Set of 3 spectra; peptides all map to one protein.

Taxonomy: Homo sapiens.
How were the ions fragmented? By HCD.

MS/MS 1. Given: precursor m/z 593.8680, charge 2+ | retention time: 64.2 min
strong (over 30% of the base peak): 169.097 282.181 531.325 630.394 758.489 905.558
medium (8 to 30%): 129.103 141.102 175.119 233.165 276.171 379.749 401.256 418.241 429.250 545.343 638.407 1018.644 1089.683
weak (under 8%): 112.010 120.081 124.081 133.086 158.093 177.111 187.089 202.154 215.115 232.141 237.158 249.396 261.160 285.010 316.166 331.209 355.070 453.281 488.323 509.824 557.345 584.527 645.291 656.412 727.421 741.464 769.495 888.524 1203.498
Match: PALFKVLSVGR
Probability: 99%
Fragment matches:
imm(F) 120.081
a(2) 141.102
y(1)-NH3 158.093
b(2) 169.097
y(1) 175.119
y(2)-NH3 215.115
y(2) 232.141
internal LF-CO 233.165
internal LF 261.160
internal FK 276.171
b(3) 282.181
y(3) 331.209
y(7) 2+ 379.749
a(4) 401.256
y(4) 418.241
b(4) 429.250
y(8) 2+ 453.281
internal LFKV 488.323
y(9) 2+ 509.824
y(5) 531.325
y(10) 2+ 545.343
b(5) 557.345
y(6) 630.394
b(6)-H2O 638.407
b(6) 656.412
y(7)-NH3 741.464
y(7) 758.489
b(7) 769.495
y(8)-NH3 888.524
y(8) 905.558
y(9) 1018.644
y(10) 1089.683

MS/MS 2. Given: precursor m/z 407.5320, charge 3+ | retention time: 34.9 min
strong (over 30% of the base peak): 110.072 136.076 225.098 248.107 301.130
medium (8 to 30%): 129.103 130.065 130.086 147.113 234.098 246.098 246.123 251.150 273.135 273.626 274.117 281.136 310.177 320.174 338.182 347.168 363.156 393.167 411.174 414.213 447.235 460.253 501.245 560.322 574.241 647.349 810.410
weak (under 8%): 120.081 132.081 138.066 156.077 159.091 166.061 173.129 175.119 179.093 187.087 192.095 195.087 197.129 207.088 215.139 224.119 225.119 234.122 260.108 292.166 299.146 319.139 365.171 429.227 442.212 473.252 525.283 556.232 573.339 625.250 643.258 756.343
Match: HSWYSLHYK
Probability: 99%
Fragment matches:
imm(H) 110.072
y(1)-H2O 129.103
y(1)-NH3 130.086
imm(Y) 136.076
y(1) 147.113
imm(W) 159.091
b(2)-H2O 207.088
y(3) 2+ 224.119
b(2) 225.098
internal SW-CO 246.123
internal LH 251.150
internal HY-CO 273.135
internal SW 274.117
y(2)-H2O 292.166
internal HY 301.130
y(2) 310.177
internal SLH-H2O 320.174
internal SLH 338.182
b(3)-H2O 393.167
b(3) 411.174
internal LHY 414.213
y(3)-H2O 429.227
y(3) 447.235
internal YSLH 501.245
b(4)-H2O 556.232
y(4) 560.322
b(4) 574.241
b(5)-H2O 643.258
y(5) 647.349
b(6)-H2O 756.343
y(6) 810.410

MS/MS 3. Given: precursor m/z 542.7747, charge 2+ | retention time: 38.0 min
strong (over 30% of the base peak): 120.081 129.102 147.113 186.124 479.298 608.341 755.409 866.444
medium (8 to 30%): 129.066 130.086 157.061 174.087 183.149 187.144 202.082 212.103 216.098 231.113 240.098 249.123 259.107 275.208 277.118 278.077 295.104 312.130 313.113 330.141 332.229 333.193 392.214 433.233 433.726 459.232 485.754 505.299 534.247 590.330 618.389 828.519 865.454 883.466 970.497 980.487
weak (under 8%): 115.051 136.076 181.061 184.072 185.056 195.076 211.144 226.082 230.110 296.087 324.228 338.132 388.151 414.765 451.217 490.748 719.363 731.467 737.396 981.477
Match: NSQFEFGKK
Probability: 99%
Fragment matches:
imm(F) 120.081
y(1)-H2O 129.102
y(1)-NH3 130.086
y(1) 147.113
a(2) 174.087
b(2)-H2O 184.072
b(2)-NH3 185.056
internal GK 186.124
b(2) 202.082
internal SQ 216.098
internal FE-CO 249.123
internal FE-H2O 259.107
y(2) 275.208
internal FE 277.118
b(3)-H2O 312.130
b(3)-NH3 313.113
b(3) 330.141
y(3) 332.229
internal FGK 333.193
y(7)-H2O 2+ 433.233
y(7)-NH3 2+ 433.726
y(4) 479.298
y(8) 2+ 485.754
y(5)-H2O 590.330
y(5) 608.341
y(6)-H2O 737.396
y(6) 755.409
y(7)-H2O 865.454
y(7)-NH3 866.444
y(7) 883.466
y(8) 970.497

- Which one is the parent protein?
  Growth/differentiation factor 9 (GDF9, O60383).

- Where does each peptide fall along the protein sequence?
  PALFKVLSVGR (63-73), NSQFEFGKK (200-208), HSWYSLHYK (276-284).

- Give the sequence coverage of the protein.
  Covered: 29 of 454 residues = 6%.